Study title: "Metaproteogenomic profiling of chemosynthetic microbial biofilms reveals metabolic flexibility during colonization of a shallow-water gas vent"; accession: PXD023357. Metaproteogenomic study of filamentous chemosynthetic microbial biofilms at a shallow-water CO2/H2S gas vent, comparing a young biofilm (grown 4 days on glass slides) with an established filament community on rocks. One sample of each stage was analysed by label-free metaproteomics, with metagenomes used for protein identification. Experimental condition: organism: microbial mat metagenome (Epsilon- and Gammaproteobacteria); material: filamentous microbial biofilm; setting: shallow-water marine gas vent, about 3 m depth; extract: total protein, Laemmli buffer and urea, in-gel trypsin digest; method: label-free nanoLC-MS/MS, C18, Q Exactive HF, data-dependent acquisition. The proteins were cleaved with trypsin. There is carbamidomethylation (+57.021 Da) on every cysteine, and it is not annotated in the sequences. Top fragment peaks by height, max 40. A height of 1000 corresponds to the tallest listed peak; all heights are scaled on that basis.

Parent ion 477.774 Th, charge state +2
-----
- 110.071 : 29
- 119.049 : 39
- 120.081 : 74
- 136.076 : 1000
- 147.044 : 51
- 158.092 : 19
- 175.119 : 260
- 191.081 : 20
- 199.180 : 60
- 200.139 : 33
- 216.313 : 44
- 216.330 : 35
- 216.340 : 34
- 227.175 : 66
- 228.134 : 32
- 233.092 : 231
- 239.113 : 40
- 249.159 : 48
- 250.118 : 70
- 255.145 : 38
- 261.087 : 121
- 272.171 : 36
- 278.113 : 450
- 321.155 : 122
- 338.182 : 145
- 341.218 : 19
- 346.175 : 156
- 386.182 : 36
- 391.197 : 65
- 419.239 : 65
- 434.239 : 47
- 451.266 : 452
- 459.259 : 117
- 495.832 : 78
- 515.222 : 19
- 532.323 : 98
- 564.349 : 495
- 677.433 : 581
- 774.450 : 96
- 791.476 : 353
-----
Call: YNILLYR [35%] or YNLLLYR [30%] or YNLLIYR [30%]
Neutral mass: 953.533 Da
Peak identities (best match): {"immonium Y": 136.076, "y1-17": 158.092, "y1": 175.119, "internal-IL-28": 199.180, "internal-NI-28": 200.139, "internal-IL": 227.175, "internal-NI": 228.134, "a2": 250.118, "b2-17": 261.087, "b2": 278.113, "y2-17": 321.155, "y2": 338.182, "internal-NIL": 341.218, "b3": 391.197, "y3-17": 434.239, "y3": 451.266, "y4": 564.349, "y5": 677.433, "y6-17": 774.450, "y6": 791.476}